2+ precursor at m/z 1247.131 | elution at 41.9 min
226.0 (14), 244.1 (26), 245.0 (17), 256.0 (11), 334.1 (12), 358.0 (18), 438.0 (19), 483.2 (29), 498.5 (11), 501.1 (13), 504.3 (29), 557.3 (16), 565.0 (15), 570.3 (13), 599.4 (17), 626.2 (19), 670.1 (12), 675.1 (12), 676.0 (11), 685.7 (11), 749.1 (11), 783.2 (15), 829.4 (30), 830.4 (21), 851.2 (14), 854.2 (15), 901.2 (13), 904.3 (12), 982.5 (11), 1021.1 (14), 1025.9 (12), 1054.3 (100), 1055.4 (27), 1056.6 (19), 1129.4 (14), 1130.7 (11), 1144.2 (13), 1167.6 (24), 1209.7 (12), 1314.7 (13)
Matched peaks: 504.3 is y4; 829.4 is y7 +PDL; 1054.3 is y9 +PQ; 1167.6 is y10 +L; 1314.7 is y11 +F; 501.1 is b5; 599.4 is y5-H2O; 256.0 is b3-H2O; 483.2 is b5-H2O; 570.3 is b6-H2O; 675.1 is a7; 830.4 is y7 isotope; 1055.4 is y9 isotope
Best hit: EGSNISDTFDIFLPQPDLPFLK [0.90]
Modified residues: none
Elemental formula: C116H173N25O36
Monoisotopic mass: 2492.2475 Da
Share of listed intensity explained: 47%
Cleavages seen: 6 of 21
Observed mass: 2492.247 Da
Residues the ladder does not order: E1-I5, S6-I11, P14-Q15, P16-L18, P19-K22

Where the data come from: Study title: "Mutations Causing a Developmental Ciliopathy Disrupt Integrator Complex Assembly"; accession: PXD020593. Species listed for the study: Drosophila melanogaster and Homo sapiens. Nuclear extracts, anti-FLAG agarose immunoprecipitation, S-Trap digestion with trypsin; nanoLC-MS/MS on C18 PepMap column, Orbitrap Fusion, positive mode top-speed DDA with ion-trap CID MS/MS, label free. The sample was digested using trypsin. The mass spectrometer used for acquisition was Orbitrap Fusion. Fragment masses are of low resolution, good to about 0.5 m/z.